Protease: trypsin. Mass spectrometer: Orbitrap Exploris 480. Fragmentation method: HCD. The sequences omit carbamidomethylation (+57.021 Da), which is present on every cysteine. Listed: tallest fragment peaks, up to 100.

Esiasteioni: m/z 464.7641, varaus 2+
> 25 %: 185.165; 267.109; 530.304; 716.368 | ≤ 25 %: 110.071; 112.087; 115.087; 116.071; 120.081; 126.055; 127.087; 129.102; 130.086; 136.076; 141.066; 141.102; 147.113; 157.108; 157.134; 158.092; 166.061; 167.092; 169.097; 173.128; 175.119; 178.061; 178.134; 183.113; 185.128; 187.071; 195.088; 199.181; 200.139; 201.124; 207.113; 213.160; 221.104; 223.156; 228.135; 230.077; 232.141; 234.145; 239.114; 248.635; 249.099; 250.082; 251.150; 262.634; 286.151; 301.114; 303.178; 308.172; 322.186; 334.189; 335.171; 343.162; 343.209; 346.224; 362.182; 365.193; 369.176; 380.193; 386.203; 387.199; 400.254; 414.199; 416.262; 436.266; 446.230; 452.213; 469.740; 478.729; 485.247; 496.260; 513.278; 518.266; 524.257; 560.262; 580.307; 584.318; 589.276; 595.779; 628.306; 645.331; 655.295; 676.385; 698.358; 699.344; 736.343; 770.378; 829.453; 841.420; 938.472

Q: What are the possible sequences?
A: VIADNIAGR [99%]

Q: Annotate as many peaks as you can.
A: 112.087 is imm R-NH3, 157.108 is y1-H2O, 157.134 is internal-IA-CO, 158.092 is y1-NH3, 175.119 is y1, 185.128 is internal-IA, 185.165 is a2, 187.071 is internal-AD, 200.139 is internal-NI-CO, 213.160 is b2, 228.135 is internal-NI, 230.077 is internal-DN, 232.141 is y2, 286.151 is y3-NH3, 301.114 is internal-ADN, 303.178 is y3, 343.162 is internal-DNI, 414.199 is internal-IADN, 416.262 is y4, 513.278 is y5-NH3, 530.304 is y5, 628.306 is y6-NH3, 645.331 is y6, 698.358 is y7-H2O, 699.344 is y7-NH3, 716.368 is y7, 829.453 is y8

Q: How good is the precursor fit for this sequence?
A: Calculated m/z: 464.7642; error: -0.1 ppm.

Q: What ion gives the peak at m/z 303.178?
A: The peak at m/z 303.178 is assigned to y3, which represents the last 3 residues (AGR), charge 1+.